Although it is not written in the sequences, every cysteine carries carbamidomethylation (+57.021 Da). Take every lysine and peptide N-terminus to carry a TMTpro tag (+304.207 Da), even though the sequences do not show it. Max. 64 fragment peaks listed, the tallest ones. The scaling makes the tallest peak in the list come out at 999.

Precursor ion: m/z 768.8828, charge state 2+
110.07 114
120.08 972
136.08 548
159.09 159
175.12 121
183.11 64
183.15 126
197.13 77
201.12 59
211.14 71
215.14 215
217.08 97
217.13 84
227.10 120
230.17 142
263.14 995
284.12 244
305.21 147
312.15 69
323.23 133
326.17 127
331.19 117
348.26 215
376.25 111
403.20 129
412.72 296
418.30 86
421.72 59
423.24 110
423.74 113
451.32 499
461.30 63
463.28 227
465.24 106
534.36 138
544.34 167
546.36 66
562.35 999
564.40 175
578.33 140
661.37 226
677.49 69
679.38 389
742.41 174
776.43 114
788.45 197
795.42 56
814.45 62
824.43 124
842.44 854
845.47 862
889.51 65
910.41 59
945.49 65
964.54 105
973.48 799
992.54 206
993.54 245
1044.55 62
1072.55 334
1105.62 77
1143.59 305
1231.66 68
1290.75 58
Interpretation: CLTYMVAMPF, probability 99%
Modified residues: only the fixed ones
Monoisotopic mass: 1535.7511 Da
Matched intensity: 46%
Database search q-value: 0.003
Observed mass: 1535.751 Da
Assignments:
110.07 114 ?
120.08 972 imm(F)
136.08 548 imm(Y)
159.09 159 ?
175.12 121 ?
183.11 64 ?
183.15 126 ?
197.13 77 int. LT-18
201.12 59 ?
211.14 71 ?
215.14 215 int. LT
217.08 97 ?
217.13 84 ?
227.10 120 ?
230.17 142 ?
263.14 995 y2
284.12 244 ?
305.21 147 cleaved tag
312.15 69 ?
323.23 133 ?
326.17 127 ?
331.19 117 ?
348.26 215 ?
376.25 111 ?
403.20 129 ?
412.72 296 ?
418.30 86 ?
421.72 59 ?
423.24 110 ?
423.74 113 ?
451.32 499 ?
461.30 63 ?
463.28 227 ?
465.24 106 b1
534.36 138 ?
544.34 167 ?
546.36 66 ?
562.35 999 ?
564.40 175 ?
578.33 140 b2
661.37 226 b3-18
677.49 69 ?
679.38 389 b3
742.41 174 ?
776.43 114 ?
788.45 197 ?
795.42 56 ?
814.45 62 a4
824.43 124 b4-18
842.44 854 b4
845.47 862 ?
889.51 65 ?
910.41 59 ?
945.49 65 a5
964.54 105 ?
973.48 799 b5
992.54 206 ?
993.54 245 ?
1044.55 62 a6
1072.55 334 b6
1105.62 77 ?
1143.59 305 b7
1231.66 68 ?
1290.75 58 ?

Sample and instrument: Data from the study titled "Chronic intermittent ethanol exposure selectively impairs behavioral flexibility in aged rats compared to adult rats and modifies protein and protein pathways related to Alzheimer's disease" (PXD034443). Sample source (organism): Rattus norvegicus. Recorded for this sample: material: hippocampus; time: young adult (8 weeks old at start); tmt mix: ethanol gavage and water gavage rats; fraction: 16. Enzymatic digestion was performed using trypsin. The experiment used Q Exactive HF as its mass spectrometer.